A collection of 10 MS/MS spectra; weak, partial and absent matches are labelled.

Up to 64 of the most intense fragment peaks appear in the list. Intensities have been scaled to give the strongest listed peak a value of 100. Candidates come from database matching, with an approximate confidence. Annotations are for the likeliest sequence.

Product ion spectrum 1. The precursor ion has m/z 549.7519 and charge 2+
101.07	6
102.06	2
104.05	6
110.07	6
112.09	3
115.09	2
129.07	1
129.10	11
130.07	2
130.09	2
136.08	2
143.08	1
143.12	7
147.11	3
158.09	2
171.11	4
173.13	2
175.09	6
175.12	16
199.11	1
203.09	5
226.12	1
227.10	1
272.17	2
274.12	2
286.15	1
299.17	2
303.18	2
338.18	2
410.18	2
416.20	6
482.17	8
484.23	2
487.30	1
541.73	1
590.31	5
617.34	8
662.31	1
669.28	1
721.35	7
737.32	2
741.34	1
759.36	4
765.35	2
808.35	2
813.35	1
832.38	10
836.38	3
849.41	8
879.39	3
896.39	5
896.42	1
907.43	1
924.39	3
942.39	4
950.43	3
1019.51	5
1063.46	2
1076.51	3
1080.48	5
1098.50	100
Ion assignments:
mz,ion
175.12,y_1+
303.18,y_2+
617.34,y_5+
896.42,y_8+
484.23,y_9++
203.09,b_2+
274.12,b_3+
482.17,b_5+
924.39,b_9+
158.09,y_1-NH3+
286.15,y_2-NH3+
737.32,y_6-NH3+
808.35,y_7-NH3+
879.39,y_8-NH3+
950.43,y_9-NH3+
175.09,a_2+
896.39,a_9+
1098.50,p+
101.07,imm Q
104.05,imm M
112.09,imm R-NH3
Peptide candidates: {"MAAADSVQQR plus a sodium ion in place of a proton (+21.982 Da), site not determined": "good"}
Protein: Serine/arginine repetitive matrix protein 1 (SRRM1, Q8IYB3)
Observed mass: 1097.489 Da

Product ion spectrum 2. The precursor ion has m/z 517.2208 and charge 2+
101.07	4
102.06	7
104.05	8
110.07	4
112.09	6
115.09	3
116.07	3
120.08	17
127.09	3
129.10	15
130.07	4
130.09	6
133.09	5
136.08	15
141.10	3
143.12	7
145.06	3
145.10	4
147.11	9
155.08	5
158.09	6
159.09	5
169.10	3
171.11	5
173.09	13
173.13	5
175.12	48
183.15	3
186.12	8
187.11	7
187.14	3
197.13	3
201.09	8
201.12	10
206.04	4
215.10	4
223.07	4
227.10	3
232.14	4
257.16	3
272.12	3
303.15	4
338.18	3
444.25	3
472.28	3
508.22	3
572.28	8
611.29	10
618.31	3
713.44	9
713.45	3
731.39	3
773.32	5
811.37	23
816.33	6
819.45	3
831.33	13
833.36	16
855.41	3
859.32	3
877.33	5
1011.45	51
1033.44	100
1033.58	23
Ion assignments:
mz,ion
175.12,y_1+
338.18,y_2+
611.29,y_4+
833.36,y_6+
201.09,b_2+
272.12,b_3+
859.32,b_7+
158.09,y_1-NH3+
816.33,y_6-NH3+
173.09,a_2+
831.33,a_7+
508.22,p-H2O++
1033.44,p+
102.06,imm E
112.09,imm R-NH3
136.08,imm Y
159.09,imm W
Peptide candidates: {"AEAESWYR and a sodium ion in place of a proton (+21.982 Da), position not fixed by the fragments": "good"}
Observed mass: 1032.427 Da

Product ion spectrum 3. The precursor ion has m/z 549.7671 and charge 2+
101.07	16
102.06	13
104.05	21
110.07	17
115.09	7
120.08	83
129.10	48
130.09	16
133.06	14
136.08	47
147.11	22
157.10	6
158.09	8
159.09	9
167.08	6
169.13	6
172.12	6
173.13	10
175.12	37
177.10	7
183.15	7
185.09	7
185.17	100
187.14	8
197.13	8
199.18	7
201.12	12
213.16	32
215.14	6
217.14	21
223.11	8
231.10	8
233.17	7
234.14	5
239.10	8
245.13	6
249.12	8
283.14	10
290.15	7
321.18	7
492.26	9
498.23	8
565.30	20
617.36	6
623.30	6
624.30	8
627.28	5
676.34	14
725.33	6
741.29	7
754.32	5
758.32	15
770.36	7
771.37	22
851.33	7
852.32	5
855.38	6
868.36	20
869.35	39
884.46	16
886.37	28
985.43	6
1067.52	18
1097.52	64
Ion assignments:
mz,ion
133.06,y_1+
627.28,y_5+
758.32,y_6+
886.37,y_7+
985.43,y_8+
213.16,b_2+
623.30,b_5+
741.29,y_6-NH3+
868.36,y_7-H2O+
869.35,y_7-NH3+
185.17,a_2+
101.07,imm Q
104.05,imm M
Peptide candidates: {"LVQMEVLMN and a sodium ion in place of a proton (+21.982 Da), position not fixed by the fragments": "good"}
Protein: Nuclear pore complex protein Nup93 (NUP93, Q8N1F7)
Observed mass: 1097.520 Da

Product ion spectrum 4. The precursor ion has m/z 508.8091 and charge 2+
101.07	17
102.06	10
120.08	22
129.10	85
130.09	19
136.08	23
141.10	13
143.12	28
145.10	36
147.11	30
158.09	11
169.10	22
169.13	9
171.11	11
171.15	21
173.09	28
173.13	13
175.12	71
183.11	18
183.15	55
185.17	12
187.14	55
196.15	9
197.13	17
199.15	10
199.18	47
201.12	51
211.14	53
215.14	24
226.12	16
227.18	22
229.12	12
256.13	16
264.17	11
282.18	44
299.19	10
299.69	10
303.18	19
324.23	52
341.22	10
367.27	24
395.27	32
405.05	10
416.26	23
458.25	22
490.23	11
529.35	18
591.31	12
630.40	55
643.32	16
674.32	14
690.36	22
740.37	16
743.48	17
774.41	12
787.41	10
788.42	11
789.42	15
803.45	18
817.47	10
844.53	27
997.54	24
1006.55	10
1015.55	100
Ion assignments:
mz,ion
175.12,y_1+
303.18,y_2+
416.26,y_3+
774.41,y_6+
158.09,y_1-NH3+
101.07,imm Q
Peptide candidates: {"KIRSDLQR selected as M+1": "tentative"}
Observed mass: 1015.604 Da (M+1 peak)

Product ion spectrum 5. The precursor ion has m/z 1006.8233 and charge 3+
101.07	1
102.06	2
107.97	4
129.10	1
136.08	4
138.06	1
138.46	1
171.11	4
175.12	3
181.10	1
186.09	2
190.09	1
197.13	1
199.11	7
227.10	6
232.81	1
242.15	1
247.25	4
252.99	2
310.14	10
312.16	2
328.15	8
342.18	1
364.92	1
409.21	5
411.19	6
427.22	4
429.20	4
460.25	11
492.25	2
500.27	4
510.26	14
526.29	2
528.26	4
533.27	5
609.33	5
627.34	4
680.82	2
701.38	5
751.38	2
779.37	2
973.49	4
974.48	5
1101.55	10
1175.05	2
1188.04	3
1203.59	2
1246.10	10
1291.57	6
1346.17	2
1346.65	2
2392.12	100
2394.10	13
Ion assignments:
mz,ion
175.12,y_1+
460.25,y_4+
973.49,y_9+
1101.55,y_10+
2392.12,y_23+
1246.10,y_24++
1346.17,y_26++
199.11,b_2+
328.15,b_3+
429.20,b_4+
528.26,b_5+
627.34,b_6+
1188.04,y_23-NH3++
181.10,b_2-H2O+
310.14,b_3-H2O+
411.19,b_4-H2O+
510.26,b_5-H2O+
609.33,b_6-H2O+
171.11,a_2+
197.13,int VP
227.10,int PE
242.15,int LQ
427.22,int PETV
526.29,int PETVV
101.07,imm Q
102.06,imm E
Peptide candidates: {"TPETVVPTAPELQASASTDQPVTSEPTSR and a sodium ion in place of a proton (+21.982 Da), position not fixed by the fragments": "tentative"}
Observed mass: 3017.448 Da

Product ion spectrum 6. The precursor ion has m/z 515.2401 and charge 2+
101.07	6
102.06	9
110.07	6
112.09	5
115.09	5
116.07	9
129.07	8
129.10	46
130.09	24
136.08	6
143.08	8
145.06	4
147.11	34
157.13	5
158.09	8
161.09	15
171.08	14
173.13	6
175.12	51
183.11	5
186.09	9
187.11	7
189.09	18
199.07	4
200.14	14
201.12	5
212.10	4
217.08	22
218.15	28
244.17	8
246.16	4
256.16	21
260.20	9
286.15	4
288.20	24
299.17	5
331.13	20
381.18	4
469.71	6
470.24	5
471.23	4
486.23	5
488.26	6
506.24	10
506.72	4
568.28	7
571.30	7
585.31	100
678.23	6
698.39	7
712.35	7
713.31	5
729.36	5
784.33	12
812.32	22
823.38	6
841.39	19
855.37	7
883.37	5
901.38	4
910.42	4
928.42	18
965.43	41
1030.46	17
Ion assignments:
mz,ion
147.11,y_1+
218.15,y_2+
712.35,y_6+
841.39,y_7+
928.42,y_8+
189.09,b_2+
883.37,b_8+
129.10,y_1-H2O+
130.09,y_1-NH3+
200.14,y_2-H2O+
201.12,y_2-NH3+
823.38,y_7-H2O+
910.42,y_8-H2O+
171.08,b_2-H2O+
161.09,a_2+
855.37,a_8+
506.24,p-H2O++
506.72,p-NH3++
102.06,imm E
Peptide candidates: {"TSEELTEAK with a sodium ion in place of a proton (+21.982 Da); the site is not settled": "good"}
Protein: Helicase SRCAP (SRCAP, Q6ZRS2)
Observed mass: 1028.466 Da

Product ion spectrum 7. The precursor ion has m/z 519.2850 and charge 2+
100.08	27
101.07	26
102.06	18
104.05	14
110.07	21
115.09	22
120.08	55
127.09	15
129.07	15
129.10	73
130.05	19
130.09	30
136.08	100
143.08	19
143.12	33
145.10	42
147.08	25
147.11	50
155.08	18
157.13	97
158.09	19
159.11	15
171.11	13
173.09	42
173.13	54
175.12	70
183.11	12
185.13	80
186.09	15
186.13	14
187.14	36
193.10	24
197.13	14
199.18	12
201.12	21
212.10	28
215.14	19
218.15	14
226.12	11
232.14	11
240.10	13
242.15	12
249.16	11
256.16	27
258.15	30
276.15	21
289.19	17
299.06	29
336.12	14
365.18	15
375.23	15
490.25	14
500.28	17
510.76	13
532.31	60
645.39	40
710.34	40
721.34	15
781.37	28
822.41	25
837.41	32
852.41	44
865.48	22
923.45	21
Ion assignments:
mz,ion
147.11,y_1+
218.15,y_2+
289.19,y_3+
532.31,y_6+
645.39,y_7+
865.48,y_9+
173.09,b_2+
129.10,y_1-H2O+
130.09,y_1-NH3+
201.12,y_2-NH3+
258.15,y_6-NH3++
155.08,b_2-H2O+
212.10,b_3-H2O+
145.10,a_2+
242.15,int VAA
136.08,imm Y
Peptide candidates: {"ATGYLGSVAAK": "firm"}
Mass error: +0.1 ppm
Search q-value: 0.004
Protein: Protein Wiz (WIZ, O95785)
Observed mass: 1036.555 Da

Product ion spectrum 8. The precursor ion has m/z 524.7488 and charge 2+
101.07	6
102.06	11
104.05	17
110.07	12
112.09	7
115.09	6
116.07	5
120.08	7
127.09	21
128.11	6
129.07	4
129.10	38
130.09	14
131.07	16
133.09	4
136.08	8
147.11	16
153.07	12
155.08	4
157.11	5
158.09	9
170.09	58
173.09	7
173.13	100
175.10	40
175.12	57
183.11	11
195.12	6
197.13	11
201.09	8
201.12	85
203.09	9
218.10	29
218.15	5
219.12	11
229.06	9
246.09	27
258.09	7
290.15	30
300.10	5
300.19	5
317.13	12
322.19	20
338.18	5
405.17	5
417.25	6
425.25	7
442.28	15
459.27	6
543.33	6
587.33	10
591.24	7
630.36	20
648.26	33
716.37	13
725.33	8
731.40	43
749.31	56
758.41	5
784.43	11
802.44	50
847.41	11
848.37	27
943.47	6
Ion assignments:
mz,ion
175.12,y_1+
290.15,y_2+
405.17,y_3+
591.24,y_5+
648.26,y_6+
749.31,y_7+
848.37,y_8+
201.12,b_2+
300.19,b_3+
157.11,y_1-H2O+
158.09,y_1-NH3+
183.11,b_2-H2O+
173.13,a_2+
102.06,imm E
112.09,imm R-NH3
Peptide candidates: {"SLVTGGEDDR": "firm"}
Mass error: -0.2 ppm
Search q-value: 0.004
Protein: Cohesin subunit SA-1 (STAG1, Q8WVM7)
Observed mass: 1047.483 Da

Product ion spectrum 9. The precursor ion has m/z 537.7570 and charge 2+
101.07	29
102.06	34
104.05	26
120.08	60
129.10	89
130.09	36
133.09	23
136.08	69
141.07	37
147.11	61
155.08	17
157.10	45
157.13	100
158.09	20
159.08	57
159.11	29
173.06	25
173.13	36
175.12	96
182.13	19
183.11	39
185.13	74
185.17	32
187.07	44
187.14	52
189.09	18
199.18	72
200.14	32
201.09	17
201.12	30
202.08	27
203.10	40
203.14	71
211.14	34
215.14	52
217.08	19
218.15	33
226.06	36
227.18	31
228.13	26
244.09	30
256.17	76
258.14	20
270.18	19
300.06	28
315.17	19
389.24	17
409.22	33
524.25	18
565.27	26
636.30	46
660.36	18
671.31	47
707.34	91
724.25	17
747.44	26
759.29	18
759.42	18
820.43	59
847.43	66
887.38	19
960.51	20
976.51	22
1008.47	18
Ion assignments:
mz,ion
203.14,y_2+
173.06,b_2+
244.09,b_3+
759.29,b_8+
185.13,y_2-H2O+
101.07,imm Q
Peptide candidates: {"GDADQASNILA": "tentative"}
Observed mass: 1073.499 Da

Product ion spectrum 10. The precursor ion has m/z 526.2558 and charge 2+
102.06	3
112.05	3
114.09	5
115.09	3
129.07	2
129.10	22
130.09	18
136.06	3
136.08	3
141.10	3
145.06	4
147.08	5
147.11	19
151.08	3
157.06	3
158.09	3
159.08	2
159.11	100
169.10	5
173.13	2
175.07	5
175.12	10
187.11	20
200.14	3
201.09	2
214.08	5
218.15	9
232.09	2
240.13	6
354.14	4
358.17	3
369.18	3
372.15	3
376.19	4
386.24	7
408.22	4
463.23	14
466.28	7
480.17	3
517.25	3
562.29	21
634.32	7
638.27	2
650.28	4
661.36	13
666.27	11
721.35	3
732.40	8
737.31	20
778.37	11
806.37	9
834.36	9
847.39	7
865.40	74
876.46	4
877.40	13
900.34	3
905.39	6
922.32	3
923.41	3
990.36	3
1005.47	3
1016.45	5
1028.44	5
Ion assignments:
mz,ion
147.11,y_1+
218.15,y_2+
386.24,y_4+
634.32,y_6+
721.35,y_7+
778.37,y_8+
865.40,y_9+
187.11,b_2+
666.27,b_7+
834.36,b_9+
905.39,b_10+
129.10,y_1-H2O+
130.09,y_1-NH3+
200.14,y_2-H2O+
847.39,y_9-H2O+
169.10,b_2-H2O+
159.11,a_2+
638.27,a_7+
806.37,a_9+
877.40,a_10+
517.25,p-H2O++
145.06,int SG
214.08,int SGS-H2O
232.09,int SGS
240.13,int PAA
Peptide candidates: {"SVSGSPEPAAK, carrying a sodium ion in place of a proton (+21.982 Da) at an undetermined site": "good"}
Protein: Serine/arginine repetitive matrix protein 1 (SRRM1, Q8IYB3)
Observed mass: 1050.497 Da

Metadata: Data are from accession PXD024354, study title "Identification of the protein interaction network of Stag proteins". organism=Homo sapiens. The protease used was trypsin. Acquired on Q Exactive. Multiply charged fragments may be listed at their singly charged m/z, since the data were charge-deconvoluted.